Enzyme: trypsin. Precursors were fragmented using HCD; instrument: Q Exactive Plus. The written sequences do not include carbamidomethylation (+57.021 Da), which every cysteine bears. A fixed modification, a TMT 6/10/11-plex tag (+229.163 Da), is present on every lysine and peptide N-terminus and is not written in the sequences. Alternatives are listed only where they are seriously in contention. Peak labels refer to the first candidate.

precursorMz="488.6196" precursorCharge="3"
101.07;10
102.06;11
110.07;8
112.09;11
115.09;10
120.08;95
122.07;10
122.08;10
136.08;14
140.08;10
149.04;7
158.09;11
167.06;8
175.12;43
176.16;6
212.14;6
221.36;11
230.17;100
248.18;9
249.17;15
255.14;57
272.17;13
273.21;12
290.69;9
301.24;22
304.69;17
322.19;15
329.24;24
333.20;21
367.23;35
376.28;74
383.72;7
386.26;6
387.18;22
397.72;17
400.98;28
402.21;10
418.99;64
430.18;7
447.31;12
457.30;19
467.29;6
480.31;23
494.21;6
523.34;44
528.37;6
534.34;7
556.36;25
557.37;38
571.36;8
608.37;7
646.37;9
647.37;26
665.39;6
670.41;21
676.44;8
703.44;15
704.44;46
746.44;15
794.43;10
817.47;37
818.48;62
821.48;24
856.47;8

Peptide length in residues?
8 residues long.

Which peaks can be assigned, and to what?
mz,ion
101.07,Imm-Q
102.06,Imm-E
110.07,Imm-H
120.08,Imm-F
230.17,cleaved tag
304.69,b3^2+
333.20,b4^2+
367.23,b1
376.28,y1
397.72,b5^2+
480.31,b2
523.34,y2
608.37,b3
665.39,b4
670.41,y3
794.43,b5
856.47,y5

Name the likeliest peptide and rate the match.
HLQGEFFK
Confidence: confident
Alternatives: n/a

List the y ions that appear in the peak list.
y1, y2, y3 and y5.

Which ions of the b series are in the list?
b1, b2, b3, b4 and b5.

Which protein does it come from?
Branched-chain-amino-acid aminotransferase (ilvE, A0A6P1ZGY0), residues 281 to 288.